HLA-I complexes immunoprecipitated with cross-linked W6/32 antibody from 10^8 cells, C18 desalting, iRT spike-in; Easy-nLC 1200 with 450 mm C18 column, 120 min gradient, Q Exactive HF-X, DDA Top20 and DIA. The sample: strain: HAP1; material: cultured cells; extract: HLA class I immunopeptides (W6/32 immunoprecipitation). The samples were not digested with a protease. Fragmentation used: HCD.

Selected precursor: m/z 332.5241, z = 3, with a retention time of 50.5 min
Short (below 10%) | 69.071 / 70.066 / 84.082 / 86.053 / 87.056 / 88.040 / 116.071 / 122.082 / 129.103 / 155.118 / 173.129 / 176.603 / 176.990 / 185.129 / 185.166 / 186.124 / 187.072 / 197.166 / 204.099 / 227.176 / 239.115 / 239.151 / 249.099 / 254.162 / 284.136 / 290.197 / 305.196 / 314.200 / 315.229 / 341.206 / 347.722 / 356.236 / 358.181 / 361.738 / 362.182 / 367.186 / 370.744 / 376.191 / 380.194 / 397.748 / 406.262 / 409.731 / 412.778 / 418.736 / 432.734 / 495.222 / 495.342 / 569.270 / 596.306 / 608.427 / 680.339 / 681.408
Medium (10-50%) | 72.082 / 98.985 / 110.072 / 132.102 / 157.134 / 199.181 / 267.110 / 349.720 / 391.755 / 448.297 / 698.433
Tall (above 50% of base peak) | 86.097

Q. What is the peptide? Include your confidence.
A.
  HEIDGKALL: 0.99

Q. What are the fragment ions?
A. immonium K-NH3 = 84.08, immonium L/I = 86.10, immonium D = 88.04, immonium H = 110.07, y1 = 132.10, int AL-CO = 157.13, int AL = 185.13, int GK = 186.12, y2-H2O = 227.18, a2 = 239.12, b2-H2O = 249.10, b2 = 267.11, b3-H2O = 362.18, b7-H2O^2 = 367.19, b7^2 = 376.19, b3 = 380.19, b8^2 = 432.73, b4 = 495.22, b6 = 680.34

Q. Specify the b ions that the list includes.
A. b2, b3, b4, b6, b7 and b8.

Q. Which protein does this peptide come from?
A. Polycomb protein SCMH1 (SCMH1, Q96GD3), residues 619 to 627; it is shared, with other genes numbering 1.

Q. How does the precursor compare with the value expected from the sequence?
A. Expected m/z 332.5222; deviation +5.7 ppm.

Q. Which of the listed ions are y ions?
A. y1.